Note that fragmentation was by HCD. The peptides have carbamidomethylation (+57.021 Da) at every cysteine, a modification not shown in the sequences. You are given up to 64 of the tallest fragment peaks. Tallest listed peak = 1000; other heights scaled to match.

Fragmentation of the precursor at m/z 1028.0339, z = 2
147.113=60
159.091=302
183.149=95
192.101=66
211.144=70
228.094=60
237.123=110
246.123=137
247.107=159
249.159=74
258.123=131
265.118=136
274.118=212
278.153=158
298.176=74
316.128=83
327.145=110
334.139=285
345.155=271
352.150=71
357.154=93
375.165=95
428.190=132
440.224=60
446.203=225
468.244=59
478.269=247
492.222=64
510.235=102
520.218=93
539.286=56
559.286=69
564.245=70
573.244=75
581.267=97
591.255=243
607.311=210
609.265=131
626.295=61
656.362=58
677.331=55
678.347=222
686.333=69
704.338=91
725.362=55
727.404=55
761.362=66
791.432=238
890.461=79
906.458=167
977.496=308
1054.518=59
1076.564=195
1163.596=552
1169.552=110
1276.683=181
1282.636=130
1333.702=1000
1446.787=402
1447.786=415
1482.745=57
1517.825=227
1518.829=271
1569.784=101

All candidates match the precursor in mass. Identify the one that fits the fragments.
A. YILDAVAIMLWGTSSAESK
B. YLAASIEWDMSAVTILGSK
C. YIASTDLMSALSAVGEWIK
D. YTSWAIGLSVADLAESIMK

The answer is YTSWAIGLSVADLAESIMK, option D. Matched b and y ions by option: 2 for A, 1 for B, 1 for C and 17 for D.

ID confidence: almost certain
Fragment ions: 1333.702 = y13 | 1163.596 = y11 | 1447.786 = y14 M+1 | 1446.787 = y14 | 977.496 = y9 | 159.091 = Imm-W | 334.139 = b3-H2O | 1518.829 = y15 M+1 | 345.155 = SWA internal | 478.269 = y4 | 591.255 = b5-H2O | 791.432 = y7 | 1517.825 = y15 | 446.203 = TSWA internal | 678.347 = y6 | 274.118 = SW internal | 607.311 = y5 | 1076.564 = y10 | 1276.683 = y12 | 906.458 = y8 | 247.107 = b2-H2O | 278.153 = y2 | 246.123 = SW-CO internal | 265.118 = b2 | 609.265 = b5 | 258.123 = WA internal | 327.145 = SWA-H2O internal | 237.123 = a2 | 581.267 = a5 | 375.165 = TSW internal | 357.154 = TSW-H2O internal | 520.218 = b4-H2O | 704.338 = b6-H2O | 352.150 = b3 | 761.362 = b7-H2O | 147.113 = y1